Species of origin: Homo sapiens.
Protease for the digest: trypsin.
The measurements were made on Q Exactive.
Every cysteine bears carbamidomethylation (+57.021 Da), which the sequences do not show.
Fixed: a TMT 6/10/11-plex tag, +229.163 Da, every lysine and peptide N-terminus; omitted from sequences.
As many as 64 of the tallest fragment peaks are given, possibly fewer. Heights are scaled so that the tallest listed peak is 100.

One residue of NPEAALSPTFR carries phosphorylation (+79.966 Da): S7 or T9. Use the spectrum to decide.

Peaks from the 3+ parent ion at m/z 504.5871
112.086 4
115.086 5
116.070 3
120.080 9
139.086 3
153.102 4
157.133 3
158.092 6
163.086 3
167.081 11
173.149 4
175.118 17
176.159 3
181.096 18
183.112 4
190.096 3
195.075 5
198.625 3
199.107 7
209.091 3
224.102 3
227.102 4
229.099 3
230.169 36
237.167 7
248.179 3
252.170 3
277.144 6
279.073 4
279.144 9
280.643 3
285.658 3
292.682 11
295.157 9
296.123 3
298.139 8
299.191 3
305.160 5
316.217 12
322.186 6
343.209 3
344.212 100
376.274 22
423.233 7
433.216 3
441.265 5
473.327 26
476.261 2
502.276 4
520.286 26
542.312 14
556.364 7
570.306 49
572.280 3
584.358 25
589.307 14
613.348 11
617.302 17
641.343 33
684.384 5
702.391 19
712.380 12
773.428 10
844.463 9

The answer is S7, corresponding to NPEAALS(ph)PTFR. When tested against y3 at 423.233 and y4 at 520.286, the placement at S7 holds and the placement at T9 does not.

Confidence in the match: confident, 99%
Identified fragments: 112.09 R-NH3 immonium | 120.08 F immonium | 158.09 y1-NH3 | 175.12 y1 | 181.10 int PT-H2O | 199.11 int PT | 209.09 int PE-H2O | 227.10 int PE | 230.17 tag ion | 295.16 y5-H3PO4 2+ | 298.14 int PEA | 305.16 y2-NH3 | 316.22 a1 | 322.19 y2 | 344.21 b1 | 423.23 y3 | 441.27 b2 | 502.28 y4-H2O | 520.29 y4 | 542.31 a3 | 570.31 b3 | 589.31 y5-H3PO4 | 613.35 a4 | 641.34 b4 | 684.38 a5 | 702.39 y6-H3PO4 | 712.38 b5 | 773.43 y7-H3PO4 | 844.46 y8-H3PO4